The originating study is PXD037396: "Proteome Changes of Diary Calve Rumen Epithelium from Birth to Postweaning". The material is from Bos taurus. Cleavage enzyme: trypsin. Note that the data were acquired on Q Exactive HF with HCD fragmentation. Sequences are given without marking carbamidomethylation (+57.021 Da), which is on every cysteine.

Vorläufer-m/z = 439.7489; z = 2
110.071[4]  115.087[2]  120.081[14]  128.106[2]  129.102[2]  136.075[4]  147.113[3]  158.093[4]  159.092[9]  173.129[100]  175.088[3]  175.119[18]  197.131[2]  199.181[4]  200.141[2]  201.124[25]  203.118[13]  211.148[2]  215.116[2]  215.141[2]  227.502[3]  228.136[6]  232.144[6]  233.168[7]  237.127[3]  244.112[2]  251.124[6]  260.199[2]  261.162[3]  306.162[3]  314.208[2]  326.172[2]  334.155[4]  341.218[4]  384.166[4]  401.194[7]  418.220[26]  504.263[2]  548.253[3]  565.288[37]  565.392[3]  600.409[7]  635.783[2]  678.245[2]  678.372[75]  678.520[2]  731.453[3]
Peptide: SILFWGR
Est. probability: 98%
Modifications: none
Theoretical neutral mass: 877.4810 Da
Matched intensity: 76%
Neutral mass: 877.483 Da
Stretches of unproven order: S1-I2
Ion assignments:
mz,ion
120.08,imm(F)
158.09,y1-17
159.09,imm(W)
173.13,a2
175.12,y1
201.12,b2
215.12,y2-17
232.14,y2
261.16,int LF
306.16,int FW-28
314.21,b3
334.16,int FW
401.19,y3-17
418.22,y3
504.26,int LFWG
565.29,y4
678.37,y5